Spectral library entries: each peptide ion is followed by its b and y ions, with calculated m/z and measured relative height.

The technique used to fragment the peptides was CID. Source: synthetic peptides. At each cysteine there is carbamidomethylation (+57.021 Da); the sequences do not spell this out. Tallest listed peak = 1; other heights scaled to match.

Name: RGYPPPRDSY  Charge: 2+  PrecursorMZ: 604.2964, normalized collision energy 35
182.081;0.018 (y(1))
214.130;0.022 (b(2))
269.113;0.024 (y(2))
286.153;0.023 (b(5)^2+)
319.151;0.004 (y(5)^2+)
334.679;0.022 (b(6)^2+)
367.677;0.013 (y(6)^2+)
377.193;0.300 (b(3))
384.140;0.010 (y(3))
412.730;0.195 (b(7)^2+)
416.203;0.043 (y(7)^2+)
470.243;1.000 (b(8)^2+)
474.246;0.132 (b(4))
497.735;0.002 (y(8)^2+)
513.759;0.288 (b(9)^2+)
526.246;0.005 (y(9)^2+)
540.241;0.006 (y(4))
571.299;0.063 (b(5))
637.294;0.025 (y(5))
668.352;0.038 (b(6))
734.347;0.067 (y(6))
824.453;0.003 (b(7))
831.400;0.316 (y(7))
939.480;0.003 (b(8))
994.463;0.068 (y(8))
1026.512;0.002 (b(9))
1051.484;0.152 (y(9))

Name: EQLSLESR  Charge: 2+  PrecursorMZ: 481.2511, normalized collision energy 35
175.119;0.031 (y(1))
252.642;0.001 (y(4)^2+)
258.108;0.064 (b(2))
262.151;0.520 (y(2))
296.158;0.005 (y(5)^2+)
371.193;0.033 (b(3))
391.194;1.000 (y(3))
416.730;0.009 (y(7)^2+)
458.225;0.009 (b(4))
504.278;0.636 (y(4))
571.309;0.009 (b(5))
591.310;0.864 (y(5))
700.351;0.021 (b(6))
704.394;0.360 (y(6))
787.383;0.003 (b(7))
832.452;0.001 (y(7))

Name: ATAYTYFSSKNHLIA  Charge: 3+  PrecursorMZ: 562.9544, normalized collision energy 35
173.092;0.032 (b(2))
203.139;0.012 (y(2))
227.145;0.007 (y(4)^2+)
244.129;0.005 (b(3))
284.166;0.001 (y(5)^2+)
316.223;0.002 (y(3))
348.214;0.002 (y(6)^2+)
391.730;0.006 (y(7)^2+)
407.193;0.010 (b(4))
435.246;0.013 (y(8)^2+)
453.282;0.004 (y(4))
508.240;0.008 (b(5))
508.780;0.017 (y(9)^2+)
567.325;0.002 (y(5))
590.311;0.038 (y(10)^2+)
640.835;0.185 (y(11)^2+)
671.304;0.005 (b(6))
686.320;0.008 (b(12)^2+)
695.420;0.005 (y(6))
722.367;0.224 (y(12)^2+)
742.862;0.027 (b(13)^2+)
757.886;1.000 (y(13)^2+)
782.452;0.007 (y(7))
799.404;0.061 (b(14)^2+)
808.409;0.044 (y(14)^2+)
818.372;0.002 (b(7))
869.484;0.008 (y(8))
905.404;0.001 (b(8))
992.436;0.001 (b(9))
1016.552;0.003 (y(9))
1179.616;0.001 (y(10))
1371.633;0.001 (b(12))
1443.727;0.001 (y(12))

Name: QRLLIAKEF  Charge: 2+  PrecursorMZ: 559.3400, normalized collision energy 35
166.086;0.017 (y(1))
247.634;0.001 (y(4)^2+)
256.171;0.001 (b(4)^2+)
285.167;0.017 (b(2))
295.129;0.039 (y(2))
304.176;0.002 (y(5)^2+)
348.232;0.007 (b(6)^2+)
398.251;0.016 (b(3))
412.279;0.056 (b(7)^2+)
417.260;0.002 (y(7)^2+)
423.224;0.090 (y(3))
476.801;1.000 (b(8)^2+)
494.261;0.110 (y(4))
495.311;0.041 (y(8)^2+)
511.335;0.079 (b(4))
607.345;0.064 (y(5))
624.419;0.248 (b(5))
695.456;0.367 (b(6))
720.429;0.007 (y(6))
823.551;0.410 (b(7))
833.513;0.014 (y(7))
952.594;0.012 (b(8))
989.614;0.001 (y(8))

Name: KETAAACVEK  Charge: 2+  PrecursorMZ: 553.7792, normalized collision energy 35
251.137;0.007 (b(5)^2+)
258.145;0.394 (b(2))
276.155;0.288 (y(2))
303.649;0.020 (y(5)^2+)
339.168;0.026 (y(6)^2+)
359.193;0.095 (b(3))
375.224;0.127 (y(3))
416.205;0.061 (b(8)^2+)
425.210;0.438 (y(8)^2+)
430.230;0.074 (b(4))
480.726;0.053 (b(9)^2+)
489.732;0.079 (y(9)^2+)
501.267;0.263 (b(5))
535.254;0.426 (y(4))
572.304;0.092 (b(6))
606.292;0.270 (y(5))
677.329;0.350 (y(6))
732.334;0.095 (b(7))
748.366;0.488 (y(7))
831.403;0.168 (b(8))
849.413;1.000 (y(8))
960.445;0.258 (b(9))
978.456;0.913 (y(9))

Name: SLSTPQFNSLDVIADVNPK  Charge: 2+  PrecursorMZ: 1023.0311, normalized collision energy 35
288.155;0.001 (b(3))
358.208;0.060 (y(3))
389.203;0.006 (b(4))
457.277;0.068 (y(4))
486.256;0.002 (b(5))
542.306;0.003 (y(10)^2+)
572.304;0.059 (y(5))
614.314;0.004 (b(6))
643.341;0.137 (y(6))
716.378;0.003 (y(13)^2+)
756.425;0.138 (y(7))
761.383;0.008 (b(7))
780.407;0.044 (y(14)^2+)
828.933;1.000 (y(15)^2+)
855.493;0.081 (y(8))
875.426;0.016 (b(8))
879.457;0.188 (y(16)^2+)
922.973;0.077 (y(17)^2+)
962.458;0.009 (b(9))
970.520;0.098 (y(9))
979.515;0.009 (y(18)^2+)
1075.542;0.011 (b(10))
1083.604;0.050 (y(10))
1170.636;0.113 (y(11))
1190.569;0.030 (b(11))
1284.679;0.156 (y(12))
1289.637;0.026 (b(12))
1402.721;0.031 (b(13))
1431.748;0.082 (y(13))
1473.758;0.011 (b(14))
1559.806;0.013 (y(14))
1588.785;0.019 (b(15))
1656.859;0.144 (y(15))
1687.854;0.017 (b(16))
1757.907;0.003 (y(16))
1801.897;0.028 (b(17))
1844.939;0.004 (y(17))
1898.949;0.001 (b(18))

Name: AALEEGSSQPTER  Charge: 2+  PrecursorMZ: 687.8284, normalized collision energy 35
256.166;0.029 (b(3))
304.162;0.017 (y(2))
359.180;0.001 (y(6)^2+)
385.208;0.068 (b(4))
402.696;0.002 (y(7)^2+)
405.209;0.017 (y(3))
431.207;0.001 (y(8)^2+)
502.262;1.000 (y(4))
514.251;0.104 (b(5))
571.272;0.056 (b(6))
616.791;0.217 (y(11)^2+)
630.321;0.217 (y(5))
652.310;0.009 (y(12)^2+)
658.304;0.084 (b(7))
717.353;0.219 (y(6))
745.336;0.081 (b(8))
804.385;0.142 (y(7))
861.406;0.393 (y(8))
873.395;0.460 (b(9))
970.448;0.010 (b(10))
990.449;0.248 (y(9))
1071.495;0.014 (b(11))
1119.491;0.078 (y(10))
1200.538;0.032 (b(12))
1232.575;0.006 (y(11))
1303.612;0.001 (y(12))

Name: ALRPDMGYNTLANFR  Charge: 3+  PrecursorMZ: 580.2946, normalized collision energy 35
175.119;0.017 (y(1))
185.128;0.013 (b(2))
254.137;0.007 (y(4)^2+)
277.158;0.009 (b(5)^2+)
310.679;0.045 (y(5)^2+)
322.187;0.043 (y(2))
341.230;0.036 (b(3))
361.203;0.037 (y(6)^2+)
371.189;0.046 (b(7)^2+)
418.225;0.054 (y(7)^2+)
436.230;0.195 (y(3))
452.721;0.362 (b(8)^2+)
499.756;0.034 (y(8)^2+)
507.267;1.000 (y(4))
509.742;0.214 (b(9)^2+)
528.267;0.010 (y(9)^2+)
553.309;0.043 (b(5))
560.266;0.761 (b(10)^2+)
593.787;0.095 (y(10)^2+)
616.808;0.989 (b(11)^2+)
620.352;0.328 (y(5))
651.301;0.016 (y(11)^2+)
652.327;0.256 (b(12)^2+)
684.350;0.034 (b(6))
699.827;0.018 (y(12)^2+)
709.348;0.059 (b(13)^2+)
721.399;0.121 (y(6))
741.371;0.111 (b(7))
777.878;0.055 (y(13)^2+)
782.882;0.062 (b(14)^2+)
834.420;0.006 (y(14)^2+)
835.442;0.083 (y(7))
904.435;0.145 (b(8))
998.505;0.005 (y(8))
1018.477;0.084 (b(9))
1055.527;0.003 (y(9))
1119.525;0.031 (b(10))
1232.609;0.001 (b(11))

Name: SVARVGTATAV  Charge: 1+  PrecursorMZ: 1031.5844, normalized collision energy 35
290.171;0.027 (y(3))
361.208;0.010 (y(4))
414.246;0.405 (b(4))
513.314;0.157 (b(5))
519.277;0.021 (y(6))
570.336;0.109 (b(6))
618.346;0.181 (y(7))
671.383;0.154 (b(7))
742.421;0.214 (b(8))
774.447;0.224 (y(8))
843.468;0.375 (b(9))
845.484;0.262 (y(9))
914.505;1.000 (b(10))
944.552;0.023 (y(10))

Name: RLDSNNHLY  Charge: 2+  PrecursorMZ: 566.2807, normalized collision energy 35
182.081;0.011 (y(1))
236.629;0.001 (b(4)^2+)
270.192;0.007 (b(2))
273.637;0.001 (y(4)^2+)
295.165;0.056 (y(2))
350.672;0.004 (b(6)^2+)
374.175;0.001 (y(6)^2+)
385.219;0.097 (b(3))
419.202;1.000 (b(7)^2+)
432.224;0.029 (y(3))
472.251;0.005 (b(4))
475.744;0.784 (b(8)^2+)
488.230;0.001 (y(8)^2+)
546.267;0.007 (y(4))
586.294;0.025 (b(5))
660.310;0.002 (y(5))
700.337;0.278 (b(6))
747.342;0.056 (y(6))
837.396;0.231 (b(7))
862.369;0.007 (y(7))
950.480;0.003 (b(8))
975.453;0.004 (y(8))

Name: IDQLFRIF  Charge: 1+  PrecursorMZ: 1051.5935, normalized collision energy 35
357.177;0.021 (b(3))
435.271;0.007 (y(3))
470.261;0.012 (b(4))
582.340;0.012 (y(4))
617.329;0.011 (b(5))
695.424;0.016 (y(5))
773.430;0.180 (b(6))
823.482;1.000 (y(6))
886.515;0.094 (b(7))
938.509;0.008 (y(7))

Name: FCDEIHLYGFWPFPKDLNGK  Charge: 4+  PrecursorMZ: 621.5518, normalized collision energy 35
204.134;0.004 (y(2))
216.134;0.003 (y(4)^2+)
225.466;0.005 (y(6)^3+)
308.106;0.180 (b(2))
318.177;0.008 (y(3))
386.222;0.107 (y(7)^2+)
401.663;0.260 (b(6)^2+)
423.133;0.070 (b(3))
431.261;0.096 (y(4))
450.240;0.006 (y(11)^3+)
458.205;0.116 (b(7)^2+)
469.247;0.012 (y(12)^3+)
508.282;0.182 (y(9)^2+)
523.601;0.013 (y(13)^3+)
539.737;0.035 (b(8)^2+)
546.288;0.079 (y(5))
552.176;0.129 (b(4))
561.296;0.042 (y(14)^3+)
568.247;0.062 (b(9)^2+)
601.322;0.123 (y(10)^2+)
641.782;0.020 (b(10)^2+)
644.677;0.567 (y(16)^3+)
665.260;0.045 (b(5))
674.383;0.069 (y(6))
674.856;0.069 (y(11)^2+)
684.982;0.103 (b(16)^3+)
687.691;0.176 (y(17)^3+)
703.367;0.385 (y(12)^2+)
722.677;0.029 (b(17)^3+)
734.821;0.079 (b(11)^2+)
760.691;0.012 (b(18)^3+)
771.436;0.422 (y(7))
779.377;1.000 (y(19)^3+)
779.698;1.000 (b(19)^3+)
783.348;0.096 (b(12)^2+)
784.898;0.767 (y(13)^2+)
802.319;0.120 (b(6))
841.440;0.460 (y(14)^2+)
856.882;0.015 (b(13)^2+)
909.970;0.129 (y(15)^2+)
915.403;0.017 (b(7))
918.504;0.064 (y(8))
966.512;0.024 (y(16)^2+)
969.456;0.006 (b(15)^2+)
1015.557;0.171 (y(9))
1026.969;0.011 (b(16)^2+)
1078.466;0.008 (b(8))
1083.511;0.005 (b(17)^2+)
1088.547;0.003 (y(18)^2+)
1135.488;0.034 (b(9))
1140.533;0.002 (b(18)^2+)
1169.043;0.001 (b(19)^2+)
1201.636;0.004 (y(10))
1282.556;0.035 (b(10))
1405.726;0.008 (y(12))
1468.635;0.013 (b(11))
1565.688;0.003 (b(12))
1568.790;0.001 (y(13))